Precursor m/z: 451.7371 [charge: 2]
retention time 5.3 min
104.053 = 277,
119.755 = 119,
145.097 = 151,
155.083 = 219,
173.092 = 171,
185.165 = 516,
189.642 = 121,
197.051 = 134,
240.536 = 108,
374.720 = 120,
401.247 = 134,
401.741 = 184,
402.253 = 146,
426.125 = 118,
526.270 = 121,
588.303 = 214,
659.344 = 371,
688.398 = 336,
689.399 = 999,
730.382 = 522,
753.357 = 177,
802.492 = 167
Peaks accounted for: 588.30 y5, 659.34 y6, 730.38 y7, 173.09 b2, 155.08 b2-H2O, 145.10 a2
Peptide candidates:
1. ATAADGQIR 90%
Mods: none
Calculated mass: 901.4617 Da
Explained intensity: 30%
Backbone bonds with an ion: 3 of 8
Protein: 33 kDa chaperonin (hslO, A0A4P9C9L7)
Protein's organism: Eubacterium maltosivorans
Neutral mass: 901.460 Da
Residues the ladder does not order: A1-T2, D5-R9

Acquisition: The sample was taken from Eubacterium maltosivorans. Sample details: material: cells; medium: basal medium with 2.5 g/L peptone and 2.5 g/L yeast extract; time: late exponential phase. Protease for the digest: trypsin. Fragment spectra were generated by HCD and measured on Orbitrap Exploris 480.